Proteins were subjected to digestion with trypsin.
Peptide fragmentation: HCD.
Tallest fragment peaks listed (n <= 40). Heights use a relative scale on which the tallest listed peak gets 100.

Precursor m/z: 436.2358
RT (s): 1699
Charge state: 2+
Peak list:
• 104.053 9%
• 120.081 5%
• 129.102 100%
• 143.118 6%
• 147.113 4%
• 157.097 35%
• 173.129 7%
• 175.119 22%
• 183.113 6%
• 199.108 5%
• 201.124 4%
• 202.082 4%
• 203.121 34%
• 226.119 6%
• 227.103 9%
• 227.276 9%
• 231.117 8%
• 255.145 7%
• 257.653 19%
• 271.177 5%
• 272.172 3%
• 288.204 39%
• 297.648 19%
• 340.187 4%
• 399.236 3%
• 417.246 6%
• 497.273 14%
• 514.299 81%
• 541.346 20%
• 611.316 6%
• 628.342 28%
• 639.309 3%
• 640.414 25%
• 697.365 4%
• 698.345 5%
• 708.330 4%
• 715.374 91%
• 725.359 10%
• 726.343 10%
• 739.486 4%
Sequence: (+43.01)-LSNPELR - high, 90%
PTMs: carbamylation on the N-terminus; Monoisotopic mass: 870.4559 Da; Mass error: +1.3 ppm; Intensity explained: 71%; Bonds covered: 6 of 6; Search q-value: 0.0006
Peak labels: a1 at 129.102, b1 at 157.097, y1 at 175.119, int. PE-CO at 199.108, int. SN at 202.082, b2-H2O at 226.119, int. PE at 227.103, y4(2+) at 257.653, y2-NH3 at 271.177, y2 at 288.204, int. PEL at 340.187, y3-H2O at 399.236, y3 at 417.246, y4-NH3 at 497.273, y4 at 514.299, y5-NH3 at 611.316, y5 at 628.342, y6-NH3 at 698.345, y6 at 715.374